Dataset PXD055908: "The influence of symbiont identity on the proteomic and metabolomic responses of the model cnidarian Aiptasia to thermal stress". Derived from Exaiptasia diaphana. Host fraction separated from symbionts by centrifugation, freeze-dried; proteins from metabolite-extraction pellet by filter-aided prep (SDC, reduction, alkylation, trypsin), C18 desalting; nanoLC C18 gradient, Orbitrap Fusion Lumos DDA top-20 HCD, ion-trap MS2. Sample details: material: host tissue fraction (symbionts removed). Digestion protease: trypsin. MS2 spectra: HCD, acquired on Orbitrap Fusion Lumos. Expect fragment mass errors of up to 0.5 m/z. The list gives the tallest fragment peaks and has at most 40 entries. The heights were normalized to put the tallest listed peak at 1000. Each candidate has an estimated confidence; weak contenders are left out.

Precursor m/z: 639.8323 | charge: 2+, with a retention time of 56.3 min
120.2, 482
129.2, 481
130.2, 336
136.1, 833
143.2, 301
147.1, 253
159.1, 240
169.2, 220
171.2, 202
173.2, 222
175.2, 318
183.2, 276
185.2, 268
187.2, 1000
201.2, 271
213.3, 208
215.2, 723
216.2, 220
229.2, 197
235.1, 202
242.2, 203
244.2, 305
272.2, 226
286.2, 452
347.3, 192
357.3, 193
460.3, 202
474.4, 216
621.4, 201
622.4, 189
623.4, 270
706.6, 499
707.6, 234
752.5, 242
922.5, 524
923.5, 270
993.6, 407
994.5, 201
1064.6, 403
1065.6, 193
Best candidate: DVAAGLEYLEAK
Match probability: 0.99
Elemental formula: C57H91N13O20; Calculated monoisotopic mass: 1277.6503 Da; Share of listed intensity explained: 55%; Bond coverage: 8 of 11; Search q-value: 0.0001; Protein match: Tyrosine-protein kinase (A0A913X4K4); Organism: Exaiptasia diaphana; Measured neutral mass: 1277.650 Da
Ion assignments:
120.2, 482 "unknown"
129.2, 481 "y1-H2O"
130.2, 336 "unknown"
136.1, 833 "Imm-Y"
143.2, 301 "unknown"
147.1, 253 "y1"
159.1, 240 "unknown"
169.2, 220 "unknown"
171.2, 202 "unknown"
173.2, 222 "unknown"
175.2, 318 "unknown"
183.2, 276 "unknown"
185.2, 268 "unknown"
187.2, 1000 "a2"
201.2, 271 "y2-NH3"
213.3, 208 "unknown"
215.2, 723 "b2"
216.2, 220 "unknown"
229.2, 197 "unknown"
235.1, 202 "unknown"
242.2, 203 "unknown"
244.2, 305 "unknown"
272.2, 226 "unknown"
286.2, 452 "b3"
347.3, 192 "y3"
357.3, 193 "b4"
460.3, 202 "y4"
474.4, 216 "unknown"
621.4, 201 "unknown"
622.4, 189 "unknown"
623.4, 270 "y5"
706.6, 499 "unknown"
707.6, 234 "unknown"
752.5, 242 "y6"
922.5, 524 "y8"
923.5, 270 "y8 M+1"
993.6, 407 "y9"
994.5, 201 "y9 M+1"
1064.6, 403 "y10"
1065.6, 193 "y10 M+1"